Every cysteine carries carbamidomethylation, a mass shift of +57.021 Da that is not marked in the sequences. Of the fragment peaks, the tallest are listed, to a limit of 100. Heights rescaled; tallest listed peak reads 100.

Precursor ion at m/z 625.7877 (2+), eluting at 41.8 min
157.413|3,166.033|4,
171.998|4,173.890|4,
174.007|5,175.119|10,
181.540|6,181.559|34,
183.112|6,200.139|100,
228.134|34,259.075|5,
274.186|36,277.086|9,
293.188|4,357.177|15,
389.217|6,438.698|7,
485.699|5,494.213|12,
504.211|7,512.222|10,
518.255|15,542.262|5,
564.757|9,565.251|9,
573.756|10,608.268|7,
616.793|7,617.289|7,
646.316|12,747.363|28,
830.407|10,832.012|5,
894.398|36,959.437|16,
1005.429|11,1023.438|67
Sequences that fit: {"NIEM(+15.99)TQEDVR": "firm"}
Mods: oxidation on M4
Calculated mass: 1249.5609 Da
Species: Mus musculus
Neutral mass: 1249.561 Da
Labelled peaks:
y1	175.119
a2	200.139
b2	228.134
int. EM(+15.99)-H2O	259.075
y2	274.186
int. EM(+15.99)	277.086
b3	357.177
y3	389.217
y7-H2O++	438.698
b4	504.211
y8++	512.222
y4	518.255
y5	646.316
y6	747.363
y7	894.398
y8-CH4SO	959.437
y8-H2O	1005.429
y8	1023.438

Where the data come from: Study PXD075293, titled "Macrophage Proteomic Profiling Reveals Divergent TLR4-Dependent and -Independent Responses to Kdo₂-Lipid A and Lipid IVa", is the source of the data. Species sampled: Mus musculus. Recorded for this sample: strain: immortalized bone-marrow-derived macrophages (iBMDM); material: cells; genotype: AOAH knockout; treatment: Pam3CSK4 priming then transfected Kdo2-lipid A (double stimulation); time: 6 h priming then 24 h transfection. Protein cleavage by trypsin. Mass spectrometer LTQ Orbitrap Elite, fragmentation HCD.